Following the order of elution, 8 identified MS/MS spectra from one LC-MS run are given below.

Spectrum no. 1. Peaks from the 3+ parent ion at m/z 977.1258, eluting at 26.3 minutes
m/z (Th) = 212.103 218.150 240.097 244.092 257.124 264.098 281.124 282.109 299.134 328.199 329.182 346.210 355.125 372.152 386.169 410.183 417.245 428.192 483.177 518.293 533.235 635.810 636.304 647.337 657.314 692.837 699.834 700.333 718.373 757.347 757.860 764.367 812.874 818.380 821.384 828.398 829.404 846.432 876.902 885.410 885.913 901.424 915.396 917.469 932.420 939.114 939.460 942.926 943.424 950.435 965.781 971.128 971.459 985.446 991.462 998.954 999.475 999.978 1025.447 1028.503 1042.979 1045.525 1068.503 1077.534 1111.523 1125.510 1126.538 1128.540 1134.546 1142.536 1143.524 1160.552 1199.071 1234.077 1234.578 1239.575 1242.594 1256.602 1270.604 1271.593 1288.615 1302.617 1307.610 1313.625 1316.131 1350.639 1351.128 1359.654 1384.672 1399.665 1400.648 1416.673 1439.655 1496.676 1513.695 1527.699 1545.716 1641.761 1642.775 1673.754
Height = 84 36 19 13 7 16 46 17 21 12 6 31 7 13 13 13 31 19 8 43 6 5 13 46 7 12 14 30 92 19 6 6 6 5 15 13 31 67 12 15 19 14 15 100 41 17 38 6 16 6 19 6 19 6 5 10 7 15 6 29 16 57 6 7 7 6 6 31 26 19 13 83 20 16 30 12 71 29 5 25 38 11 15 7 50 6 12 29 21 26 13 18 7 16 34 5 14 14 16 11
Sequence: NPSFSENRPVQGAEQQDQAQAETAQAK
Posterior probability: 99%
Runners-up: none in contention
Calculated monoisotopic mass: 2928.3598 Da
Protein: ATP-dependent Clp protease, ATP-binding subunit clpA (Pden_3812, A1B8N4)
Location: 147-173
Ion assignments: 218.150 is y(2), 346.210 is y(3), 417.245 is y(4), 518.293 is y(5), 647.337 is y(6), 718.373 is y(7), 846.432 is y(8), 917.469 is y(9), 1045.525 is y(10), 1160.552 is y(11), 1288.615 is y(12), 1416.673 is y(13), 1545.716 is y(14), 1673.754 is y(16), 901.424 is y(17)(2+), 999.475 is y(19)(2+), 1077.534 is y(20)(2+), 1134.546 is y(21)(2+), 1199.071 is y(22)(2+), 1242.594 is y(23)(2+), 1316.131 is y(24)(2+), 1359.654 is y(25)(2+), 939.114 is y(26)(3+), 212.103 is b(2), 299.134 is b(3), 533.235 is b(5), 932.420 is b(8), 1128.540 is b(10), 1256.602 is b(11), 1313.625 is b(12), 657.314 is b(12)(2+), 1384.672 is b(13), 692.837 is b(13)(2+), 1513.695 is b(14), 757.347 is b(14)(2+), 1641.761 is b(15), 821.384 is b(15)(2+), 885.410 is b(16)(2+), 942.926 is b(17)(2+), 328.199 is y(3)-18, 329.182 is y(3)-17, 829.404 is y(8)-17, 1028.503 is y(10)-17, 1142.536 is y(11)-18, 1143.524 is y(11)-17, 1270.604 is y(12)-18, 1271.593 is y(12)-17, 635.810 is y(12)-18(2+), 636.304 is y(12)-17(2+), 699.834 is y(13)-18(2+), 700.333 is y(13)-17(2+), 1527.699 is y(14)-18, 1234.077 is y(23)-17(2+), 1307.610 is y(24)-17(2+), 1350.639 is y(25)-18(2+), 1351.128 is y(25)-17(2+), 281.124 is b(3)-18, 282.109 is b(3)-17, 428.192 is b(4)-18, 915.396 is b(8)-17, 1111.523 is b(10)-17, 1239.575 is b(11)-17, 1496.676 is b(14)-17, 812.874 is b(15)-17(2+), 876.902 is b(16)-17(2+), 971.128 is p-18(3+), 971.459 is p-17(3+), 244.092 is internal EN, 257.124 is internal QQ, 372.152 is internal QQD, 386.169 is internal EQQ, 885.913 is b(16)(2+) M+1, 999.978 is y(19)(2+) M+1, 1234.578 is y(23)-17(2+) M+1, 1642.775 is b(15) M+1

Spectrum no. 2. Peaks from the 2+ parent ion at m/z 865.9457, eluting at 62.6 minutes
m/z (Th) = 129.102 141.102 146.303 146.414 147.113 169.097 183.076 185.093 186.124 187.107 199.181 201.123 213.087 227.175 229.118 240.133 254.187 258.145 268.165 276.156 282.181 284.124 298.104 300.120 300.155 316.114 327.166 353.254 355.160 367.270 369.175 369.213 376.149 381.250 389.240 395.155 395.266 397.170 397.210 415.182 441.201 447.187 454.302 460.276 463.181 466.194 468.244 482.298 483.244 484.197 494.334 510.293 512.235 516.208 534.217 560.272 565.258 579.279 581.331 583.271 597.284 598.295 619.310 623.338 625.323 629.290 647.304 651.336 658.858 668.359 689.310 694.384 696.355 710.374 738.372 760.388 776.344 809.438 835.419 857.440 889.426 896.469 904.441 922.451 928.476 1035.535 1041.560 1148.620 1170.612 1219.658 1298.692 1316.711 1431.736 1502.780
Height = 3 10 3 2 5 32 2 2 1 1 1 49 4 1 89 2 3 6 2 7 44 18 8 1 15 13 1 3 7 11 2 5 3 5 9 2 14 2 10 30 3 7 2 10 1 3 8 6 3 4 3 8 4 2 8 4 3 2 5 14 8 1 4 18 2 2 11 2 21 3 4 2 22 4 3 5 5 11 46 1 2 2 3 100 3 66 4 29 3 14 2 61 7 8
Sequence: VEADPALISPDYAIEK
Posterior probability: 99%
Runners-up: none in contention
Calculated monoisotopic mass: 1729.8774 Da
Protein: Ribonuclease E (rne, A1B6A5)
Location: 592-607
Ion assignments: 147.113 is y(1), 276.156 is y(2), 389.240 is y(3), 460.276 is y(4), 623.338 is y(5), 738.372 is y(6), 835.419 is y(7), 922.451 is y(8), 1035.535 is y(9), 1148.620 is y(10), 1219.658 is y(11), 1316.711 is y(12), 658.858 is y(12)(2+), 1431.736 is y(13), 1502.780 is y(14), 229.118 is b(2), 300.155 is b(3), 415.182 is b(4), 512.235 is b(5), 583.271 is b(6), 696.355 is b(7), 809.438 is b(8), 896.469 is b(9), 129.102 is y(1)-18, 258.145 is y(2)-18, 904.441 is y(8)-18, 1298.692 is y(12)-18, 397.170 is b(4)-18, 565.258 is b(6)-18, 201.123 is a(2), 668.359 is a(7), 857.440 is p-17(2+), 141.102 is internal PA-28, 169.097 is internal PA, 185.093 is internal SP, 199.181 is internal LI-28, 213.087 is internal DP, 227.175 is internal LI, 282.181 is internal PAL, 284.124 is internal ADP, 298.104 is internal EAD-18, 300.120 is internal SPD, 316.114 is internal EAD, 355.160 is internal ADPA, 376.149 is internal PDY, 395.266 is internal PALI, 397.210 is internal DPAL, 447.187 is internal PDYA, 463.181 is internal SPDY, 482.298 is internal PALIS, 560.272 is internal PDYAI, 689.310 is internal PDYAIE

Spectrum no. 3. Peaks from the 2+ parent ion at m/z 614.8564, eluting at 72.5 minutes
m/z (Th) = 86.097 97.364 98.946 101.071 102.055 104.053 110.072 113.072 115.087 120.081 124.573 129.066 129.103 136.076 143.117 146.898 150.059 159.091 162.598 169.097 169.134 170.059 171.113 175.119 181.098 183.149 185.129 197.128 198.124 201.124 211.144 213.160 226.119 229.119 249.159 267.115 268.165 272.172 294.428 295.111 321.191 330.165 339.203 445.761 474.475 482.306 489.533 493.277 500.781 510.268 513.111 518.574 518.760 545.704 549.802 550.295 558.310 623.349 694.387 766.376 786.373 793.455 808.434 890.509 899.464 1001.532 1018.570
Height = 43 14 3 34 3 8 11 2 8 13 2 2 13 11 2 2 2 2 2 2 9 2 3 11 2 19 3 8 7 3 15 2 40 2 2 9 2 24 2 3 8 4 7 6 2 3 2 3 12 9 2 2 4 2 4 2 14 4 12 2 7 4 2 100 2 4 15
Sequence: LPQPVALFSTR
Posterior probability: 99%
Runners-up: none in contention
Calculated monoisotopic mass: 1227.6976 Da
Protein: Protein FdhE homolog (fdhE, A1B5W6)
Location: 23-33
Ion assignments: 175.119 is y(1), 510.268 is y(4), 623.349 is y(5), 694.387 is y(6), 793.455 is y(7), 890.509 is y(8), 445.761 is y(8)(2+), 1018.570 is y(9), 558.310 is y(10)(2+), 211.144 is b(2), 339.203 is b(3), 1001.532 is y(9)-17, 500.781 is y(9)-18(2+), 549.802 is y(10)-17(2+), 321.191 is b(3)-18, 183.149 is a(2), 143.117 is internal VA-28, 169.134 is internal PV-28, 171.113 is internal VA, 185.129 is internal AL, 197.128 is internal PV, 198.124 is internal PQ-28, 226.119 is internal PQ, 268.165 is internal PVA, 493.277 is internal PQPVA, 86.097 is imm. L/I, 101.071 is imm. Q, 120.081 is imm. F

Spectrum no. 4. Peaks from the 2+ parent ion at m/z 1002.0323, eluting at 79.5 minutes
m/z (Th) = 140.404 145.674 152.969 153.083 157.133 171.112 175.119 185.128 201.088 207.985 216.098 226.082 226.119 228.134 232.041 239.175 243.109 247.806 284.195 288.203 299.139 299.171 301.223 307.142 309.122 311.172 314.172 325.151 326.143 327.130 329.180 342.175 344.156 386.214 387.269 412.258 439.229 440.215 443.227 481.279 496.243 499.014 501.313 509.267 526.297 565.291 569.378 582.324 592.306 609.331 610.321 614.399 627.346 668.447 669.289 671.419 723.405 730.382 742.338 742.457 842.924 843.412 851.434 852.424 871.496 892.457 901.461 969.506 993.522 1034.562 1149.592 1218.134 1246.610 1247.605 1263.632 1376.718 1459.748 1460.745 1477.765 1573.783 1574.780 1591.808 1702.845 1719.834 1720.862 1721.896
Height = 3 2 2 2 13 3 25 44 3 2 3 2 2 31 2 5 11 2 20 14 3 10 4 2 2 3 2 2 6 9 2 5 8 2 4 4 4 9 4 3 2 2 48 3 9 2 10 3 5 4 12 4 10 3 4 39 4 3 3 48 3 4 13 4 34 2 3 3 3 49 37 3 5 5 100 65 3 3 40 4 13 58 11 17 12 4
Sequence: LAVQNTLNDYEAGINVLR
Posterior probability: 99%
Runners-up: none in contention
Calculated monoisotopic mass: 2002.0484 Da
Protein: Protein HflK (Pden_3670, A1B893)
Location: 242-259
Ion assignments: 175.119 is y(1), 288.203 is y(2), 387.269 is y(3), 501.313 is y(4), 614.399 is y(5), 671.419 is y(6), 742.457 is y(7), 871.496 is y(8), 1034.562 is y(9), 1149.592 is y(10), 1263.632 is y(11), 1376.718 is y(12), 1477.765 is y(13), 1591.808 is y(14), 185.128 is b(2), 284.195 is b(3), 412.258 is b(4), 526.297 is b(5), 627.346 is b(6), 969.506 is b(9), 1246.610 is y(11)-17, 1459.748 is y(13)-18, 1460.745 is y(13)-17, 730.382 is y(13)-18(2+), 1573.783 is y(14)-18, 1574.780 is y(14)-17, 1702.845 is y(15)-17, 851.434 is y(15)-18(2+), 901.461 is y(16)-17(2+), 509.267 is b(5)-17, 609.331 is b(6)-18, 610.321 is b(6)-17, 723.405 is b(7)-17, 157.133 is a(2), 993.522 is p-17(2+), 171.112 is internal AV, 201.088 is internal EA, 216.098 is internal NT, 228.134 is internal VQ, 243.109 is internal QN, 299.171 is internal AVQ, 311.172 is internal NTL-18, 329.180 is internal NTL, 342.175 is internal VQN, 344.156 is internal QNT, 443.227 is internal VQNT, 1247.605 is y(11)-17 M+1

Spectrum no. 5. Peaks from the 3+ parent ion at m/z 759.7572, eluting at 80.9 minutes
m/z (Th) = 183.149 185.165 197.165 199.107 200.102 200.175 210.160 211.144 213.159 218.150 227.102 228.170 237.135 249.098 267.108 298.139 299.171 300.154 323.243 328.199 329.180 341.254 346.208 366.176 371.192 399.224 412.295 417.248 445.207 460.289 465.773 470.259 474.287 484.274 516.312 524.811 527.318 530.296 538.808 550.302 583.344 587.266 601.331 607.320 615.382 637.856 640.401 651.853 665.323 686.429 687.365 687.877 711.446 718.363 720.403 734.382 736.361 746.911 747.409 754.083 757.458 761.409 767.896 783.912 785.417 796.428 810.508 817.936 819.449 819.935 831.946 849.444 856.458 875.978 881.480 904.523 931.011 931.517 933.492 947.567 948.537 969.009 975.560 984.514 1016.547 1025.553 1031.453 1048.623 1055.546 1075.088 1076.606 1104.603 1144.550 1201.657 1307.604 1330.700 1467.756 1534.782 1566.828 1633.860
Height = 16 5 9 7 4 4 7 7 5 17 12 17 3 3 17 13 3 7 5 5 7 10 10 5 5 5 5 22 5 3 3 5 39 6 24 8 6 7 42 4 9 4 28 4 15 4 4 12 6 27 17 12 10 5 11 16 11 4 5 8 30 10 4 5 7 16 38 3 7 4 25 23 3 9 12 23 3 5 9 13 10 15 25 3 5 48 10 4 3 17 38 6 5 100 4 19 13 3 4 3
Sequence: KVLADLAVHEPEAFAAVVAQAK
Posterior probability: 99%
Runners-up: none in contention
Calculated monoisotopic mass: 2276.2529 Da
Protein: Large ribosomal subunit protein bL20 (rplT, A1B4C1)
Location: 95-116
Ion assignments: 218.150 is y(2), 346.208 is y(3), 417.248 is y(4), 516.312 is y(5), 615.382 is y(6), 757.458 is y(8), 904.523 is y(9), 975.560 is y(10), 1104.603 is y(11), 1201.657 is y(12), 601.331 is y(12)(2+), 1330.700 is y(13), 1467.756 is y(14), 734.382 is y(14)(2+), 1566.828 is y(15), 783.912 is y(15)(2+), 875.978 is y(17)(2+), 933.492 is y(18)(2+), 969.009 is y(19)(2+), 1025.553 is y(20)(2+), 1075.088 is y(21)(2+), 228.170 is b(2), 341.254 is b(3), 412.295 is b(4), 527.318 is b(5), 640.401 is b(6), 711.446 is b(7), 810.508 is b(8), 947.567 is b(9), 474.287 is b(9)(2+), 1076.606 is b(10), 538.808 is b(10)(2+), 651.853 is b(12)(2+), 796.428 is b(15)(2+), 831.946 is b(16)(2+), 881.480 is b(17)(2+), 931.011 is b(18)(2+), 328.199 is y(3)-18, 329.180 is y(3)-17, 1016.547 is y(20)-18(2+), 210.160 is b(2)-18, 211.144 is b(2)-17, 323.243 is b(3)-18, 465.773 is b(9)-17(2+), 530.296 is b(10)-17(2+), 200.175 is a(2), 754.083 is p-17(3+), 185.165 is internal VL-28, 199.107 is internal EP-28, 200.102 is internal AQ, 213.159 is internal VL, 227.102 is internal EP, 237.135 is internal VH, 249.098 is internal HE-18, 267.108 is internal HE, 298.139 is internal PEA, 299.171 is internal VAQ, 300.154 is internal LAD, 366.176 is internal VHE, 371.192 is internal ADLA, 399.224 is internal VLAD, 445.207 is internal PEAF, 931.517 is b(18)(2+) M+1

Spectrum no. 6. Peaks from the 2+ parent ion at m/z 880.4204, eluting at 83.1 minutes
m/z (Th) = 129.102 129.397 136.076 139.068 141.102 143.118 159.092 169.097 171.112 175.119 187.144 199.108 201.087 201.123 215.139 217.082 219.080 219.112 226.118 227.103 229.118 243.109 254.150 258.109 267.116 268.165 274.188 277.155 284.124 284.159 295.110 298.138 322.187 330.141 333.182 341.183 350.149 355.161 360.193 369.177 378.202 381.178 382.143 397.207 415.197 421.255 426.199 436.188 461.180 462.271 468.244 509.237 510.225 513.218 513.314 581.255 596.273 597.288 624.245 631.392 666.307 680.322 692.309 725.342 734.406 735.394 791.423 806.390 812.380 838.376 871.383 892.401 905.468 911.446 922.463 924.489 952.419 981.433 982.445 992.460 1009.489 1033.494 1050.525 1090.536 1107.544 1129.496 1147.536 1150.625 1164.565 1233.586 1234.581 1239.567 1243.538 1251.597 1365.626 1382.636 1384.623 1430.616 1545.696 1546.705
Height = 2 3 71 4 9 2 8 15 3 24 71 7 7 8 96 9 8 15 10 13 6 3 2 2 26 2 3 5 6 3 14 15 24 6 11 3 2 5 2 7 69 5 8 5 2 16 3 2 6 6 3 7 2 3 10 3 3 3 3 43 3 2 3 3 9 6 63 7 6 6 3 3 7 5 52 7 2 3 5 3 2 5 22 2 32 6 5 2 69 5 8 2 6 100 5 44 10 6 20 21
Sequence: TLYMSGGQMGCPIVFR
Posterior probability: 90%
Runners-up: none in contention
Protein: Pyruvate dehydrogenase E1 component subunit beta (Pden_3891, A1B8W3)
Location: 231-246
Ion assignments: 175.119 is y(1), 322.187 is y(2), 421.255 is y(3), 631.392 is y(5), 734.406 is y(6), 791.423 is y(7), 922.463 is y(8), 1050.525 is y(9), 1107.544 is y(10), 1164.565 is y(11), 1251.597 is y(12), 1382.636 is y(13), 1545.696 is y(14), 215.139 is b(2), 378.202 is b(3), 509.237 is b(4), 596.273 is b(5), 838.376 is b(8), 1033.494 is y(9)-17, 1147.536 is y(11)-17, 1233.586 is y(12)-18, 360.193 is b(3)-18, 692.309 is b(7)-18, 187.144 is a(2), 219.080 is internal MS, 243.109 is internal GGQ, 267.116 is internal YM-28, 277.155 is internal LY, 295.110 is internal YM, 330.141 is internal SGGQ, 382.143 is internal YMS, 136.076 is imm. Y, 1546.705 is y(14) M+1

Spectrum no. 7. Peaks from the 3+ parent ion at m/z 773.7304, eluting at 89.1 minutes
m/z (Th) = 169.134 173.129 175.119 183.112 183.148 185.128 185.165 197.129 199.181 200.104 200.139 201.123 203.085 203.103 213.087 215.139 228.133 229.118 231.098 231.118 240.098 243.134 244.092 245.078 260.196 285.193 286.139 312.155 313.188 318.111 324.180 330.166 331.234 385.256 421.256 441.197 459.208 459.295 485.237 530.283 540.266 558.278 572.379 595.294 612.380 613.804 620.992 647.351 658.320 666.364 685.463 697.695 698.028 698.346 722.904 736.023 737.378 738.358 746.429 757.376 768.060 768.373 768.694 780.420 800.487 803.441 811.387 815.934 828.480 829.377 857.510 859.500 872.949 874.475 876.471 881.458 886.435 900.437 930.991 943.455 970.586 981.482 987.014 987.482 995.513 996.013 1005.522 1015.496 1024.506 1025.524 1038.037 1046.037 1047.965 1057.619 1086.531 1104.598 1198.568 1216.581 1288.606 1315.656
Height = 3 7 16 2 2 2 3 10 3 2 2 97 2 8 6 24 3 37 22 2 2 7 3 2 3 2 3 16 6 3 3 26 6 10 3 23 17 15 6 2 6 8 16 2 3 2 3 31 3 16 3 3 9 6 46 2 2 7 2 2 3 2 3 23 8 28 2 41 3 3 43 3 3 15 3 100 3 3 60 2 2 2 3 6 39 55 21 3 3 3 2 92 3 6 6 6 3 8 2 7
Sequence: DITEVMADLGLREPGHAEPLR
Posterior probability: 99%
Runners-up: none in contention
Calculated monoisotopic mass: 2318.1689 Da
Protein: Glycolate oxidase iron-sulfur subunit (Pden_4397, A1BAB7)
Location: 296-316
Ion assignments: 175.119 is y(1), 385.256 is y(3), 876.471 is y(8), 666.364 is y(12)(2+), 722.904 is y(13)(2+), 780.420 is y(14)(2+), 815.934 is y(15)(2+), 881.458 is y(16)(2+), 930.991 is y(17)(2+), 995.513 is y(18)(2+), 1046.037 is y(19)(2+), 697.695 is y(19)(3+), 229.118 is b(2), 330.166 is b(3), 459.208 is b(4), 558.278 is b(5), 872.949 is y(16)-17(2+), 312.155 is b(3)-18, 441.197 is b(4)-18, 540.266 is b(5)-18, 201.123 is a(2), 530.283 is a(5), 768.060 is p-17(3+), 197.129 is internal IT-18, 203.085 is internal MA, 203.103 is internal TE-28, 213.087 is internal TE-18, 215.139 is internal IT, 231.098 is internal TE, 231.118 is internal VM, 286.139 is internal DLG, 318.111 is internal MAD, 996.013 is y(18)(2+) M+1

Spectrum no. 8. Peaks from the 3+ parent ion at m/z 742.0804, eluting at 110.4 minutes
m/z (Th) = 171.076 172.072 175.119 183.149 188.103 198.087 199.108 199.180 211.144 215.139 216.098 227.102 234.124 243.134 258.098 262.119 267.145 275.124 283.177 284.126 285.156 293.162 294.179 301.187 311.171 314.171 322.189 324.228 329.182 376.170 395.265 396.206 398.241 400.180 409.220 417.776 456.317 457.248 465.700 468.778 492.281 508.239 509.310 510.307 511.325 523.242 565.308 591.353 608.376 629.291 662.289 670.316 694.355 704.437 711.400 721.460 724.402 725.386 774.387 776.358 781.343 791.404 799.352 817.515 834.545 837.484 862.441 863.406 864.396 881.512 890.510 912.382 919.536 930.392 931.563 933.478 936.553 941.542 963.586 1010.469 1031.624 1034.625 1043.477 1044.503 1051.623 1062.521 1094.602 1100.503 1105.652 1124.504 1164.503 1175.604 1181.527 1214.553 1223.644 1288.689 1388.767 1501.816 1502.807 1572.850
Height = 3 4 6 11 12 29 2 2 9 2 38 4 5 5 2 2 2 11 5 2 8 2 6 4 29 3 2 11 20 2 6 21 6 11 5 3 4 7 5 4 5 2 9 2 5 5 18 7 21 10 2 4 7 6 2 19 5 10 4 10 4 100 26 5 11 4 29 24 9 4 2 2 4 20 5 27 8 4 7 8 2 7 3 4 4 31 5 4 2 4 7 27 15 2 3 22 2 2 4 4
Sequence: NTIPILANVLIEAAPEGVSFR
Posterior probability: 99%
Runners-up: none in contention
Calculated monoisotopic mass: 2223.2263 Da
Protein: Beta sliding clamp (Pden_2834, A1B5X4)
Location: 25-45
Ion assignments: 175.119 is y(1), 322.189 is y(2), 409.220 is y(3), 565.308 is y(5), 694.355 is y(6), 791.404 is y(7), 396.206 is y(7)(2+), 862.441 is y(8), 933.478 is y(9), 1062.521 is y(10), 1175.604 is y(11), 1288.689 is y(12), 1572.850 is y(15), 216.098 is b(2), 329.182 is b(3), 837.484 is b(8), 936.553 is b(9), 1044.503 is y(10)-18, 198.087 is b(2)-18, 311.171 is b(3)-18, 1031.624 is b(10)-18, 188.103 is a(2), 301.187 is a(3), 183.149 is internal IP-28, 199.108 is internal PE-28, 211.144 is internal IP, 215.139 is internal TI, 227.102 is internal PE, 243.134 is internal IE, 284.126 is internal PEG, 285.156 is internal ANV, 314.171 is internal IEA, 324.228 is internal IPI, 395.265 is internal PILA, 398.241 is internal LANV, 509.310 is internal PILAN, 608.376 is internal PILANV
Probably co-isolated: HHTFFEMLGNFSFGDYFK (3+), giving 275.124 is b(2), 294.179 is y(2), 376.170 is b(3), 457.248 is y(3), 523.242 is b(4), 629.291 is y(5), 776.358 is y(6), 799.352 is b(6), 930.392 is b(7), 1010.469 is y(8), 1043.477 is b(8), 1100.503 is b(9), 1124.504 is y(9), 1181.527 is y(10)

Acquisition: Sample species: Paracoccus denitrificans SD1. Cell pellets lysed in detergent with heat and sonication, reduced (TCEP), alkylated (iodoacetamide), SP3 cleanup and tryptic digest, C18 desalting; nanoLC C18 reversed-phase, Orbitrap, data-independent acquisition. Proteolytic enzyme: trypsin. The mass spectrometer used was Orbitrap Exploris 480, with HCD as the fragmentation method.